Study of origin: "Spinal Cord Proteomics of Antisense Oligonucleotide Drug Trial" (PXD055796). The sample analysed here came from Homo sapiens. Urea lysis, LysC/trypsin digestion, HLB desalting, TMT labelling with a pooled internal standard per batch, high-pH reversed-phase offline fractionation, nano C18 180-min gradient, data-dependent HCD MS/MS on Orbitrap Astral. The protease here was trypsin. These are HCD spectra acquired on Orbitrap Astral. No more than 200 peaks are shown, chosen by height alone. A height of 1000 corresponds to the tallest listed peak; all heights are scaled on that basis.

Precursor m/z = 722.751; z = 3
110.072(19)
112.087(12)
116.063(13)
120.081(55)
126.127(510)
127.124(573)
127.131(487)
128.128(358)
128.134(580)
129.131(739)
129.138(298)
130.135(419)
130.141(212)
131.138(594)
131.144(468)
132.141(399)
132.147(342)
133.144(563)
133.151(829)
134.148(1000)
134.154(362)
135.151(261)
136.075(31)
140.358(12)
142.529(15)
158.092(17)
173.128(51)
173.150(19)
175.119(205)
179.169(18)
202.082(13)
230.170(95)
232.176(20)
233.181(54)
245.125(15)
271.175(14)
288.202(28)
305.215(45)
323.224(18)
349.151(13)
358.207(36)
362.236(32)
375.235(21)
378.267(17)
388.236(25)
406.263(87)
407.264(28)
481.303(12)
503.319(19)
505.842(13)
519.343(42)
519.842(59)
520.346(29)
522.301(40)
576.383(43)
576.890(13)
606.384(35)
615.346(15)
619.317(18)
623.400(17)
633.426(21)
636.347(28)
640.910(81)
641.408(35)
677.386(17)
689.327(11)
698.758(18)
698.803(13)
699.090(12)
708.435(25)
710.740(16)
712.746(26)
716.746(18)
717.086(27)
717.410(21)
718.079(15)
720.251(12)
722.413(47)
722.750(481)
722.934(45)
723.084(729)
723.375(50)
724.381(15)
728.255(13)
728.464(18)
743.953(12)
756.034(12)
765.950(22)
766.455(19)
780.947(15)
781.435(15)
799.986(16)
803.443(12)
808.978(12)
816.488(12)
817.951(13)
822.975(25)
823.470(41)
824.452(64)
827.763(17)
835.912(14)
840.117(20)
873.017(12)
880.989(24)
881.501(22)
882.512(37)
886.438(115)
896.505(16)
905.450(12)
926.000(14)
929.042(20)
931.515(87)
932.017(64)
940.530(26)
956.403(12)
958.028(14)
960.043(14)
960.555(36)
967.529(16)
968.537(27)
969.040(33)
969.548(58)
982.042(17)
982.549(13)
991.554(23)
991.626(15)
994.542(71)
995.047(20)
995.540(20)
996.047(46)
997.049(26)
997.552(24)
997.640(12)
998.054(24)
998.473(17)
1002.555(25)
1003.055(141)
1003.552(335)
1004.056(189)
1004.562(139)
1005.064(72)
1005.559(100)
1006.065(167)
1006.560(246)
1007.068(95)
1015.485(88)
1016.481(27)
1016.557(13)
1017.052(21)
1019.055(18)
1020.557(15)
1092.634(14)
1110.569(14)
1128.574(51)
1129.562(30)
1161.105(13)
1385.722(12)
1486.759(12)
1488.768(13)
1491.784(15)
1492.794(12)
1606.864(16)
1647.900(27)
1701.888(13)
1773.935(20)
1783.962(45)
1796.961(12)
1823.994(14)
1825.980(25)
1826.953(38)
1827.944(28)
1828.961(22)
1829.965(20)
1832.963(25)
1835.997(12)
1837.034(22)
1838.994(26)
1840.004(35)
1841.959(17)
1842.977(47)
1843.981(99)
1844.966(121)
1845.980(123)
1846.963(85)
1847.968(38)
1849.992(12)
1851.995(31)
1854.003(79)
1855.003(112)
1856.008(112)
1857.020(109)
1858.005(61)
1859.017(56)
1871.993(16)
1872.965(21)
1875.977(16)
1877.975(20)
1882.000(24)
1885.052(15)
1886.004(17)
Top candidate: [TMTpro]-TISK[TMTpro]LEYSNFSIR
Confidence in the match: very high
Lower-ranked matches: nothing close
Calculated monoisotopic mass: 2165.2341 Da
Intensity explained: 71%
Bond coverage: 11 of 12
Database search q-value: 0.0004
Protein: Acylphosphatase-2 (ACYP2, P14621)
Protein positions: 86-98
Organism: Homo sapiens
Residues whose order the peaks leave open: Y7-S8
Ions assigned:
mz,ion
112.087,immonium R-NH3
120.081,immonium F
126.127,reporter
127.124,reporter
127.131,reporter
128.128,reporter
128.134,reporter
129.131,reporter
129.138,reporter
130.135,reporter
130.141,reporter
131.138,reporter
131.144,reporter
132.141,reporter
132.147,reporter
133.144,reporter
133.151,reporter
134.148,reporter
134.154,reporter
135.151,reporter
136.075,immonium Y
158.092,y1-NH3
175.119,y1
271.175,y2-NH3
288.202,y2
305.215,intact tag
349.151,SNF internal
358.207,y3-NH3
375.235,y3
378.267,a1
406.263,b1
407.264,b1 isotope
519.343,b2
519.842,b4++
520.346,b4++ isotope
522.301,y4
576.383,b5++
576.890,b5++ isotope
606.384,b3
619.317,y5-NH3
633.426,ISK[TMTpro] internal
636.347,y5
640.910,b6++
641.408,b6++ isotope
716.746,parent-H2O+++
717.086,parent-NH3+++
722.750,parent+++
723.084,parent+++ isotope
765.950,b8++
766.455,b8++ isotope
780.947,y10++
822.975,b9++
823.470,b9++ isotope
824.452,y11++
880.989,y12++
886.438,y7
896.505,b10++
931.515,b11-NH3++
932.017,b11-NH3++ isotope
998.473,y8-NH3
1015.485,y8
1016.481,y8 isotope
1110.569,y9-H2O
1128.574,y9
1647.900,y11